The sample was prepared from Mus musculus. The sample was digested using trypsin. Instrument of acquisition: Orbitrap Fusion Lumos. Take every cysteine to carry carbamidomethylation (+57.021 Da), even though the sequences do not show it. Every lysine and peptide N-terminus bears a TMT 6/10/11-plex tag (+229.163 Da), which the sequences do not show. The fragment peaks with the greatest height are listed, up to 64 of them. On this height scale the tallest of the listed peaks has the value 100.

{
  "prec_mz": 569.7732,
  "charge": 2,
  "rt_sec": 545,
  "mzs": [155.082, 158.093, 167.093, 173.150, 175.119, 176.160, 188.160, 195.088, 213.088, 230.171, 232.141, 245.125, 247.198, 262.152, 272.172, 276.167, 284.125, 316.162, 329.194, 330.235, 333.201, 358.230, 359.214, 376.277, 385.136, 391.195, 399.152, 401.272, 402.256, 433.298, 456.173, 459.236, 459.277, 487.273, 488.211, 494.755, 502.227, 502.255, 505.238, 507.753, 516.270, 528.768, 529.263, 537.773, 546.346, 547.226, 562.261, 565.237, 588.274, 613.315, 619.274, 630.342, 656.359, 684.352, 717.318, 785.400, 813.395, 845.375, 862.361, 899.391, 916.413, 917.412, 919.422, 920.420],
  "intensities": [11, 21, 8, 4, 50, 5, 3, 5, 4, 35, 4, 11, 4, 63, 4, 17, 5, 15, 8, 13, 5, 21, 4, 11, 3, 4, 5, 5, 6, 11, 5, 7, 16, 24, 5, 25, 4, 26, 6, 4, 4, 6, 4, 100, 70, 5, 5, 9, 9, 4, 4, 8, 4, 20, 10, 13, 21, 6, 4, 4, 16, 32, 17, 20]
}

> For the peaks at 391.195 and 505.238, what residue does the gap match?
They sit 114.043 apart, and that matches asparagine (N) (residue mass 114.043).

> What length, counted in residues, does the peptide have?
7 residues.

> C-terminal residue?
R (arginine).

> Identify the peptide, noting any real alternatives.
{"QEM(ox)NESR": "99%"}

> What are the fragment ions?
- 175.12: y1+
- 262.15: y2+
- 391.20: y3+
- 505.24: y4+
- 358.23: b1+
- 487.27: b2+
- 158.09: y1-NH3+
- 245.13: y2-NH3+
- 488.21: y4-NH3+
- 588.27: y5-CH4SO+
- 717.32: y6-CH4SO+
- 684.35: b4-CH4SO+
- 813.40: b5-CH4SO+
- 330.24: a1+
- 459.28: a2+
- 537.77: prec-CH4SO++
- 230.17: intact tag

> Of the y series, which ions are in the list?
y1, y2, y3 and y4.

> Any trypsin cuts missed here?
No missed sites.

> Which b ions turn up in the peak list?
b1 and b2.